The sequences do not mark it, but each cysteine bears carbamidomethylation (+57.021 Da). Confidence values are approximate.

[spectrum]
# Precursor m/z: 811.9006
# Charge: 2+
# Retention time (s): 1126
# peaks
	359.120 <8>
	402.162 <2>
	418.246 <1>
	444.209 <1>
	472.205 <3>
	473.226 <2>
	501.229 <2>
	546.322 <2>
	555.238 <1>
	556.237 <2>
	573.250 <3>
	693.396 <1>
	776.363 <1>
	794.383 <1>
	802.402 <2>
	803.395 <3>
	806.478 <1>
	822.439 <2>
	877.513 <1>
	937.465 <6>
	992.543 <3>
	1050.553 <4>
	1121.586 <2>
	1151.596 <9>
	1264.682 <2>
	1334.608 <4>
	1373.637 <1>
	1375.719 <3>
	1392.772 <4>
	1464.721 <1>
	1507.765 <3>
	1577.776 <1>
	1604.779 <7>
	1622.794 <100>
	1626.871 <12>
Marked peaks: 359.120 (b3+), 444.209 (a4+), 472.205 (b4+), 546.322 (y5+), 555.238 (b5-H2O+), 573.250 (b5+), 693.396 (y6+), 803.395 (precursor-NH3++), 822.439 (y7+), 937.465 (y8+), 1050.553 (y9+), 1151.596 (y10+), 1264.682 (y11+), 1334.608 (b11+), 1375.719 (y12-NH3+), 1507.765 (y13+), 1622.794 (precursor+)
Likeliest peptide: DDQITLDEFKEAAK
Assignment confidence: very strong
Chemical formula: C70H111N17O27
Calculated mass: 1621.7835 Da
Cleavages seen: 9 of 13
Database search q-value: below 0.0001
Protein: Visinin-like protein 1 (Vsnl1, P62761)
Residues: 163-176
Neutral mass: 1621.787 Da
Order not fixed by the main ion series: D2-Q3, K10-E11, A12-K14

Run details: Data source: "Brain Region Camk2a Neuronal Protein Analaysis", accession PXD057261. Sample source (organism): Mus musculus. Sample conditions: extract: BONCAT-labelled protein enrichment (DBCO beads). The digesting enzyme was trypsin. The instrument was timsTOF Pro.